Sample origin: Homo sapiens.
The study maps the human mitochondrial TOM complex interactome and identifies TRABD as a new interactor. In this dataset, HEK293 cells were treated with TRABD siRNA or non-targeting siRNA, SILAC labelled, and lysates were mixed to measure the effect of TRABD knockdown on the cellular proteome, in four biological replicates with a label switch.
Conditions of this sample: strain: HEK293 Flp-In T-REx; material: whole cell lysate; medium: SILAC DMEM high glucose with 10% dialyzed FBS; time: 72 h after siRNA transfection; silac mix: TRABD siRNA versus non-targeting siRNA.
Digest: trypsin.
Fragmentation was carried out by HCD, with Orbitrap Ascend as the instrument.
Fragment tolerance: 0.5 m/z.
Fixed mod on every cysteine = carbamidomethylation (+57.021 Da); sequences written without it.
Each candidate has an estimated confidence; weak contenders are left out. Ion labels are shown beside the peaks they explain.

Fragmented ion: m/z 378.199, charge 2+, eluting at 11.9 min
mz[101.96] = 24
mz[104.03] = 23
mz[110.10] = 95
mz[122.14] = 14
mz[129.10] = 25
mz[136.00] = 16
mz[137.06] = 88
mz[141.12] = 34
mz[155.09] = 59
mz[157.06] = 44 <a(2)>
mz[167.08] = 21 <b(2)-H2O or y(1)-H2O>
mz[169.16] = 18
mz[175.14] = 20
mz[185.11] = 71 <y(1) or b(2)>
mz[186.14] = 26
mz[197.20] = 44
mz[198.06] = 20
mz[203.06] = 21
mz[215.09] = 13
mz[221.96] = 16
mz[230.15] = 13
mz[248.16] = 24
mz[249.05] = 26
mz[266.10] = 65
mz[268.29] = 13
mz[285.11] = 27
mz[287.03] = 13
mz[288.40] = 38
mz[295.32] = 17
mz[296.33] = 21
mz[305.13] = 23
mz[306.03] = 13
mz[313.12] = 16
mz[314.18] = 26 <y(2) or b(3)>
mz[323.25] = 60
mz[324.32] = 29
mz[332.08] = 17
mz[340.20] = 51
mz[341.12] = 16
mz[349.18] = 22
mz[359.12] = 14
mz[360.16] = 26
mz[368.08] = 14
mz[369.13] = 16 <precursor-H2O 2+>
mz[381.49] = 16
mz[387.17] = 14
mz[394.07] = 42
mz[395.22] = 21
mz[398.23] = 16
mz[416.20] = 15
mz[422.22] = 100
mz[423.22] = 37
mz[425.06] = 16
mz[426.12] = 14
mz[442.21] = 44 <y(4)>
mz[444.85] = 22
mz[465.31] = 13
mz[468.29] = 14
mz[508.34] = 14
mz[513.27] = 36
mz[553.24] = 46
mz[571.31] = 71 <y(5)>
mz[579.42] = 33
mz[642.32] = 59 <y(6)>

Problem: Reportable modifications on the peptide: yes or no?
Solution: Yes. What should be reported: a heavy SILAC label on R7.

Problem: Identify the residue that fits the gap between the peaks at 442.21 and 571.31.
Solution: With a residue mass of 129.04, glutamate (E) matches the gap of 129.10.

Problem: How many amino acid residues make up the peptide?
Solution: The peptide has 7 residues.

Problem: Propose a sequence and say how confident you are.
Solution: LAEGAER[Label:13C(6)15N(4)] (almost certain, 98%)

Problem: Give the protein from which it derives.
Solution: Coatomer subunit beta' (COPB2, P35606), residues 715 to 721.

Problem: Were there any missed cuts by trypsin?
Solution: None were missed.

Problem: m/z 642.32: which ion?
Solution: That's y(6) at m/z 642.32, in other words the last 6 residues (AEGAER), charge 1+.

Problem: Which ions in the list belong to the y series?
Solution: y4, y5 and y6.